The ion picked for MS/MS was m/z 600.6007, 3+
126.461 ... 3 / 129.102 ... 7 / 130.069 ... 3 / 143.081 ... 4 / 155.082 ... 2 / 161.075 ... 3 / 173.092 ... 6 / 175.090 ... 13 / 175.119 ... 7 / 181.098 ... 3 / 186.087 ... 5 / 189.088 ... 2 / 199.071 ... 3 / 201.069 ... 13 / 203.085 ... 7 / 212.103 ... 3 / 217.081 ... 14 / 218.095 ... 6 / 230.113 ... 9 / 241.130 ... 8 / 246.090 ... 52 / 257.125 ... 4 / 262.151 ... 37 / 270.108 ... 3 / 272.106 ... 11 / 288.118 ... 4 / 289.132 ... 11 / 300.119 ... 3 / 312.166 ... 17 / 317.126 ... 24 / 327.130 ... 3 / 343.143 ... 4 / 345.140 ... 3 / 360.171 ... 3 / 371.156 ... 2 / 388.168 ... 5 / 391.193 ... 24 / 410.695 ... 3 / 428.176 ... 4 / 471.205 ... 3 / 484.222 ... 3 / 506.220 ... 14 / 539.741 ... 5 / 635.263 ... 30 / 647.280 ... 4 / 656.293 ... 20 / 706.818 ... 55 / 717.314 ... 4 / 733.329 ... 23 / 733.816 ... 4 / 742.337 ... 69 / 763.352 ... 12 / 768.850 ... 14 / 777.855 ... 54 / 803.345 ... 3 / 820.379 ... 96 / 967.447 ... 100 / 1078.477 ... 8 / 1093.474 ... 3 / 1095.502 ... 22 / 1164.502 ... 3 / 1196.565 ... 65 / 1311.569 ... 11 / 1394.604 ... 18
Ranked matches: {"GGMAATDTQFGKEDESR": 0.99}
Mods: none; Monoisotopic mass: 1798.7792 Da; Matched intensity: 81%; Backbone bonds with an ion: 13 of 16; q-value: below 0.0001; From protein: Oxidoreductase (SMACR_07984, A0A8S8ZMN3); Residues: 280-296; Observed mass: 1798.780 Da
Assigned peaks:
m/z 143.081: internal-AA
m/z 155.082: internal-AT-H2O
m/z 173.092: internal-AT
m/z 175.090: internal-MA-CO
m/z 175.119: y1
m/z 189.088: internal-TD-CO
m/z 199.071: internal-TD-H2O
m/z 203.085: internal-MA
m/z 212.103: internal-TQ-H2O
m/z 217.081: internal-TD
m/z 218.095: a3
m/z 230.113: internal-TQ
m/z 246.090: b3
m/z 262.151: y2
m/z 270.108: internal-ATD-H2O
m/z 288.118: internal-ATD
m/z 289.132: a4
m/z 317.126: b4
m/z 327.130: internal-DTQ-H2O
m/z 345.140: internal-DTQ
m/z 360.171: a5
m/z 388.168: b5
m/z 391.193: y3
m/z 410.695: y7 2+
m/z 471.205: b6-H2O
m/z 484.222: y8 2+
m/z 506.220: y4
m/z 539.741: y9-NH3 2+
m/z 635.263: y5
m/z 656.293: y11 2+
m/z 706.818: y12 2+
m/z 733.329: y13-H2O 2+
m/z 733.816: y13-NH3 2+
m/z 742.337: y13 2+
m/z 763.352: y6
m/z 768.850: y14-H2O 2+
m/z 777.855: y14 2+
m/z 803.345: y7-NH3
m/z 820.379: y7
m/z 967.447: y8
m/z 1078.477: y9-NH3
m/z 1095.502: y9
m/z 1311.569: y11

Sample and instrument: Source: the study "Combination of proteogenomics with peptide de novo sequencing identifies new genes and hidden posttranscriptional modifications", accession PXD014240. Organism(s): Sordaria macrospora. Proteogenomics study refining the genome annotation of the model fungus Sordaria macrospora by combining database searches, six-frame translation and de novo peptide sequencing. Wild-type mycelium was grown in different media (BMM, CM, SWG) and for different times (2 to 7 days) to cover developmental and physiological states, including detection of A-to-I RNA editing events. Sample details: strain: R19027 (wild type); genotype: wild type; genome: PRJNA391581; material: mycelium; time: 7 days; medium: BMM liquid medium; method: trypsin digestion, pH 8. Proteolysis was carried out with trypsin.